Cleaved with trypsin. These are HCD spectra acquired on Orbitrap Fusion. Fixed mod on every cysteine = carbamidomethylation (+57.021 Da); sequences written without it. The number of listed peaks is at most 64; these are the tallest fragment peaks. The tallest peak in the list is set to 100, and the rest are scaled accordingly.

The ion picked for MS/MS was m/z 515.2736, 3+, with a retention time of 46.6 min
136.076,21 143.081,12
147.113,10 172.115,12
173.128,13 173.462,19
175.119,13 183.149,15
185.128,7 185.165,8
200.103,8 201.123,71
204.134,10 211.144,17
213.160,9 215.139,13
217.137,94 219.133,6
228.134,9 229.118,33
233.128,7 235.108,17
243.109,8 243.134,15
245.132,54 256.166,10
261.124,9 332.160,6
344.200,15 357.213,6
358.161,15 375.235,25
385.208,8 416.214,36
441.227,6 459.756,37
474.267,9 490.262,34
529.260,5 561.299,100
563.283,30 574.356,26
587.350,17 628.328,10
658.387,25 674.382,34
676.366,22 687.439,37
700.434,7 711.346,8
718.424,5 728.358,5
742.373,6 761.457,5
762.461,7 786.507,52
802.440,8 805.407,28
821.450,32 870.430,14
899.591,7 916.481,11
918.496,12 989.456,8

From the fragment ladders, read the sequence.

Precursor (3+) at m/z 515.2736: neutral mass 1542.799 Da.

From a start of water plus a proton (19.018), the y ions read from the C-terminal end:
y1 175.119: +156.101 = R
y3 375.235: +200.116 = possibly L/I + S, or T + V (order not shown)
y4 490.262: +115.027 = D
y5 561.299: +71.037 = A
y6 674.382: +113.083 = L/I
y7 802.440: +128.058 = Q
y8 916.481: +114.041 = N
What remains between the final y ion and the whole peptide (MH+)? 627.33 = residues left unassigned

b ladder (N-terminus first), start = proton (1.007):
b2 143.081: +142.074 = possibly A + A
b3 256.166: +113.085 = L/I
b4 385.208: +129.042 = E
b6 529.260: +144.052 = possibly G + S (order not shown)
b7 628.328: +99.068 = V
b8 742.373: +114.045 = N
b9 870.430: +128.057 = Q

What the steps support is (142.074 Da)LE(144.052 Da)VNQLAD(200.116 Da)R; they leave the rest open. L = Leu or Ile.

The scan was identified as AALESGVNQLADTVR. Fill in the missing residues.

Gap 142.074 -> AA (142.074)
Gap 144.052 -> SG (144.053)
Gap 200.116 -> TV (200.116)
The whole peptide comes to 1542.800 Da, against 1542.799 measured.

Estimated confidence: very strong
Assignments: y5 = 561.299; y4 = 490.262; y6 = 674.382; y3 = 375.235; b9 = 870.430; y1 = 175.119; b2 = 143.081; y8 = 916.481; b3 = 256.166; b7 = 628.328; y7 = 802.440; b4 = 385.208; a4 = 357.213; b8 = 742.373; b6 = 529.260